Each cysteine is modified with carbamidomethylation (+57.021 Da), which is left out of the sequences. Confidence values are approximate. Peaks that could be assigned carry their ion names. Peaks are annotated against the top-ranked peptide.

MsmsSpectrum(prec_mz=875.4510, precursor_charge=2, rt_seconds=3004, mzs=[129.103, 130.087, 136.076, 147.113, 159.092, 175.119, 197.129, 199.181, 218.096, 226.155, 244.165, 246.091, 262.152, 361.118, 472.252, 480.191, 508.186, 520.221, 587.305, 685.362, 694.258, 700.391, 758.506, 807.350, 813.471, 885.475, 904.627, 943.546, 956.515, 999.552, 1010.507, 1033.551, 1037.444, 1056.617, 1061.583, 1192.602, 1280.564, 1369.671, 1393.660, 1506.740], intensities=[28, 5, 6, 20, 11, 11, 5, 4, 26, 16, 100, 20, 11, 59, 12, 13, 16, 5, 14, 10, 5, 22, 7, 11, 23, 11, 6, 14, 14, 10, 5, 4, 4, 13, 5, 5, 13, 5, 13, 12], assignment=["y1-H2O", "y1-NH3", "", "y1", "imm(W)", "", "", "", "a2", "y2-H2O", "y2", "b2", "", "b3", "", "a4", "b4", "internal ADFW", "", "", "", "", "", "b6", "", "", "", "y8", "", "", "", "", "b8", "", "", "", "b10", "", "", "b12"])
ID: (+43.01)-MADFWLTEKDLIPK (highly likely, 85%)
PTMs: carbamylation on the N-terminus; Theoretical neutral mass: 1748.8807 Da; Error: +3.8 ppm; Share of listed intensity explained: 63%; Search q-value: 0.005; Protein match: Large ribosomal subunit protein bL17m (MRPL17, Q9NRX2); Measured neutral mass: 1748.887 Da; Residues whose order the peaks leave open: M1-A2, W5-L6, T7-E8, K9-D10

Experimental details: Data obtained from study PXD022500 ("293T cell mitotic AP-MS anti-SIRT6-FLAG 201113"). The biological material was derived from Homo sapiens. The sample: strain: HEK293T; material: cells; treatment: paclitaxel (mitotic arrest); time: mitosis; medium: DMEM with 10% fetal bovine serum; extract: anti-FLAG immunoprecipitation, in-gel digest. Enzyme used for proteolysis: trypsin. MS2 spectra: HCD, acquired on Q Exactive HF.